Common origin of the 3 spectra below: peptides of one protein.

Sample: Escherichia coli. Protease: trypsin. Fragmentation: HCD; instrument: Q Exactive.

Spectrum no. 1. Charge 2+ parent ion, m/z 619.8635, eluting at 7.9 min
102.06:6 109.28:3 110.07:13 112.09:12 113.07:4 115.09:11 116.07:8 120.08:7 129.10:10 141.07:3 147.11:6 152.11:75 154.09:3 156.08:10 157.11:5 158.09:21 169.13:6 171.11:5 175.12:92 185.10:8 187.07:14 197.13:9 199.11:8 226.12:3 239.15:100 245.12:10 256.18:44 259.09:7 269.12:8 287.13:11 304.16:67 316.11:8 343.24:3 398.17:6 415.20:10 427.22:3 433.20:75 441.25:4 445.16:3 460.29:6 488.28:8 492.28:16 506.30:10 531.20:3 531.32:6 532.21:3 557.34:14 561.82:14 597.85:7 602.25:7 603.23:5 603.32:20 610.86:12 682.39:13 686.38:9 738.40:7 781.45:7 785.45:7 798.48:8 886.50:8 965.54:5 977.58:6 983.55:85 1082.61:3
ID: VRPTVEVK[+68.0262]SR, 90%
Peak labels: 239.15 b2-NH3; 175.12 y1; 983.55 y8; 256.18 b2; 158.09 y1-NH3; 492.28 y8²⁺; 557.34 y4; 561.82 y9-NH3²⁺; 682.39 b6; 112.09 Imm-R-NH3; 610.86 p-H2O²⁺; 245.12 y2-NH3; 686.38 y5; 886.50 y7; 199.11 internal PT; 781.45 b7; 785.45 y6; 102.06 Imm-E; 977.58 b8; 965.54 y8-H2O; 171.11 internal PT-CO; 157.11 y1-H2O; 441.25 y3-NH3; 427.22 internal PTVE

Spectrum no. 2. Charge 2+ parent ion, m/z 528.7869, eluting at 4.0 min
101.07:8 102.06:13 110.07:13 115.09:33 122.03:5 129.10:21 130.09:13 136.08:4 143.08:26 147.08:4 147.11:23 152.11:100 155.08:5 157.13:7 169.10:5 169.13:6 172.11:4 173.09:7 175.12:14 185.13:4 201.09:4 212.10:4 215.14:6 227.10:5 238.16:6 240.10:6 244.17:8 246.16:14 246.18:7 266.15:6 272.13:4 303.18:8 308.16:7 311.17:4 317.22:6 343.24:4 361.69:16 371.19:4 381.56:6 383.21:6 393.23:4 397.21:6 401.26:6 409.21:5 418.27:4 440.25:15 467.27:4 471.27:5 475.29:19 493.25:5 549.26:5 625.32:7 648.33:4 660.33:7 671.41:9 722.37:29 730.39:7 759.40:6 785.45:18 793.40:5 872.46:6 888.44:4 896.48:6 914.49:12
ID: AAENK[+68.0262]GTAVK, 90%
Peak labels: 115.09 a2; 143.08 b2; 147.11 y1; 129.10 y1-H2O; 475.29 y5; 785.45 y7; 130.09 y1-NH3; 102.06 Imm-E; 914.49 y8; 671.41 y6; 246.18 y2; 896.48 y8-H2O; 317.22 y3; 418.27 y4; 272.13 b3; 393.23 y7²⁺

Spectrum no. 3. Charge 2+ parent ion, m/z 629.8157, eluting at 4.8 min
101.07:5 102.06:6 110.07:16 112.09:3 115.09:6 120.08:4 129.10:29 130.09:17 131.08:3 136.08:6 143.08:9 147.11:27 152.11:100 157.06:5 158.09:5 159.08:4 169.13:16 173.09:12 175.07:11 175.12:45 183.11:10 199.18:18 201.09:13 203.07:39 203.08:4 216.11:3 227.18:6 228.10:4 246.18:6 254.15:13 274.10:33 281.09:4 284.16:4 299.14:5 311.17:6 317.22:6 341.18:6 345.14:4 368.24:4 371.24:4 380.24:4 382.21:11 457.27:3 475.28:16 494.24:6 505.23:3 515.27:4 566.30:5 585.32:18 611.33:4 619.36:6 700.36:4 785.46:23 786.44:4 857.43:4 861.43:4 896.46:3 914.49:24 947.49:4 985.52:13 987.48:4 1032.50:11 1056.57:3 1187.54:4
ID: SDAAENK[+68.0262]GTAVK, 90%
Peak labels: 203.07 b2; 274.10 b3; 129.10 y1-H2O; 147.11 y1; 914.49 y8; 785.46 y7; 130.09 y1-NH3; 475.28 y5; 985.52 y9; 175.07 a2; 102.06 Imm-E; 246.18 y2; 317.22 y3; 345.14 b4; 457.27 y5-H2O; 1056.57 y10

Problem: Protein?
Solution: Small ribosomal subunit protein uS7 (rpsG, P66607).

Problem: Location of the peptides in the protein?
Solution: VRPTVEVKSR (69-78), SDAAENKGTAVK (125-136), AAENKGTAVK (127-136).

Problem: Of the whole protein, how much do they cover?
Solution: Of 156 residues, they cover 22 (14%).